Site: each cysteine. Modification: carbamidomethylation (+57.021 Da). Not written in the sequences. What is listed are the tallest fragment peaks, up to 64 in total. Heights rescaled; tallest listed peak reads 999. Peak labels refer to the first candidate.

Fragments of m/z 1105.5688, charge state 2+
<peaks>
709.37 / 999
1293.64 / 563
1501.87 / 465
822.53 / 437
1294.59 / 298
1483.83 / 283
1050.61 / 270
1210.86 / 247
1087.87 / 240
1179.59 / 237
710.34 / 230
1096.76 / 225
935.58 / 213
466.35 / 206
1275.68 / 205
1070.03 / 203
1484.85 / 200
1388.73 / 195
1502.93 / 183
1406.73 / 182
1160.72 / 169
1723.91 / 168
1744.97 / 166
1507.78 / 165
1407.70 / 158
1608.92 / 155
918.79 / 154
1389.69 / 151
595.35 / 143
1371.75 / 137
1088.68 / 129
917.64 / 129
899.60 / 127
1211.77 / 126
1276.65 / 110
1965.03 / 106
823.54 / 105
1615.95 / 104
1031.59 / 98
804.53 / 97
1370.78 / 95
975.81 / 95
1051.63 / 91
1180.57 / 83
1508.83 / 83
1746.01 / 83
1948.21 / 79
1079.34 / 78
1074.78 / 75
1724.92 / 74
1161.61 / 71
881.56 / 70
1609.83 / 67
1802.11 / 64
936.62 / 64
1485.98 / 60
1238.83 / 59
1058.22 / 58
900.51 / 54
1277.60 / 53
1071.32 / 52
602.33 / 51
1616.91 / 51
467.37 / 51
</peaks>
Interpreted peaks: 466.35 (y4) | 595.35 (y5 +E) | 709.37 (y6 +N) | 822.53 (y7 +I) | 935.58 (y8 +L) | 1050.61 (y9 +D) | 1179.59 (y10 +E) | 1293.64 (y11 +N) | 1406.73 (y12 +L) | 1507.78 (y13 +T) | 1608.92 (y14 +T) | 1723.91 (y15 +D) | 975.81 (y17 2+ +IL) | 602.33 (b5) | 804.53 (b7 +TT) | 917.64 (b8 +L) | 1031.59 (b9 +N) | 1160.72 (b10 +E) | 1275.68 (b11 +D) | 1501.87 (b13 +LI) | 1615.95 (b14 +N) | 1744.97 (b15 +E) | 1802.11 (b16 +G) | 1965.03 (b17 +Y) | 899.60 (b8-H2O) | 1370.78 (b12-H2O) | 1371.75 (b12-NH3) | 1483.83 (b13-H2O) | 1388.73 (b12 or y12-H2O) | 1096.76 (precursor-H2O 2+) | 467.37 (y4 M+1) | 710.34 (y6 M+1) | 823.54 (y7 M+1) | 936.62 (y8 M+1) | 1051.63 (y9 M+1) | 1180.57 (y10 M+1) | 1294.59 (y11 M+1) | 1407.70 (y12 M+1) | 1502.93 (b13 M+1) | 1508.83 (y13 M+1) | 1609.83 (y14 M+1) | 1616.91 (b14 M+1) | 1724.92 (y15 M+1) | 1746.01 (b15 M+1)
Plausible peptides:
1. FIILDTTLNEDLINEGYAR | 99%
Modifications: none; Calculated mass: 2209.1267 Da; Precursor error: -1.6 ppm; Explained intensity: 78%; Backbone bonds with an ion: 15 of 18; Taxon: Eubacterium limosum; Neutral mass: 2209.123 Da; Order taken from the database: F1-I2, A18-R19

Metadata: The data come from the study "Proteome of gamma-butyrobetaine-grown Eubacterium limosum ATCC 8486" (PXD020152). The analysed material came from Eubacterium limosum. The peptides result from digestion with trypsin. Mass spectrometer used: Orbitrap Fusion. Fragment m/z values are accurate only to about 0.5.